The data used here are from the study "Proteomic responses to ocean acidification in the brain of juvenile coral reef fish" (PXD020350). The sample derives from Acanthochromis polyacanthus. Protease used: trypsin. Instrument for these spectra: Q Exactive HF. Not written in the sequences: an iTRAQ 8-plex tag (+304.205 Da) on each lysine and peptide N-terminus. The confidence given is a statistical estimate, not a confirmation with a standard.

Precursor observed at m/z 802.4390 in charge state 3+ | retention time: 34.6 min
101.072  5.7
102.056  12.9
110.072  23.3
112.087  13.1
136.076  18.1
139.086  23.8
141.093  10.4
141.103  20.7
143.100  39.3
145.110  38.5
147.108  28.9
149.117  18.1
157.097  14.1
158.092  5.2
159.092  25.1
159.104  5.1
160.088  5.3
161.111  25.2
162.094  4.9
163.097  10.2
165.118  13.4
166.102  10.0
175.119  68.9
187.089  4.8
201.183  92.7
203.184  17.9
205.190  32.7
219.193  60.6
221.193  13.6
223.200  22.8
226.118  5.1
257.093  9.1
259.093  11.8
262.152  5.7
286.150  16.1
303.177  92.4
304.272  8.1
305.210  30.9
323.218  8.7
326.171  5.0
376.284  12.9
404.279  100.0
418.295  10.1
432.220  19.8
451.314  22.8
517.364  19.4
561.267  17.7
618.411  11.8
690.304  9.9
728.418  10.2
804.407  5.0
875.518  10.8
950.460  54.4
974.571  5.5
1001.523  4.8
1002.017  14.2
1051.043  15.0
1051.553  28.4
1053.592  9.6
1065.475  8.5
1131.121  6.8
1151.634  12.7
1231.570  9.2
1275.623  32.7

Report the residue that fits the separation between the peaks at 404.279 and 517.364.
Gap of 113.085 observed, consistent with residue mass 113.084 for leucine or isoleucine (L/I).

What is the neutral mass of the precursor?
The neutral mass is 2404.295 Da, from (m/z − 1.00728) × 3.

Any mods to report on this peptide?
Nope.

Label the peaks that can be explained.
404.279 (b1); 303.177 (y2); 175.119 (y1); 950.460 (y7); 1275.623 (y10); 305.210 (whole tag); 432.220 (y3); 517.364 (b2); 561.267 (y4); 286.150 (y2-NH3); 112.087 (Imm-R-NH3); 102.056 (Imm-E); 376.284 (a1); 618.411 (b3); 728.418 (b10^2); 690.304 (y5); 1065.475 (y8); 101.072 (Imm-Q); 974.571 (b6); 158.092 (y1-NH3); 326.171 (PLD internal); 1001.523 (y16^2)

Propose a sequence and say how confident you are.
VLTLNERPLDFLEEEQR
Match confidence: 99%

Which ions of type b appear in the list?
b1, b2, b3, b6 and b10.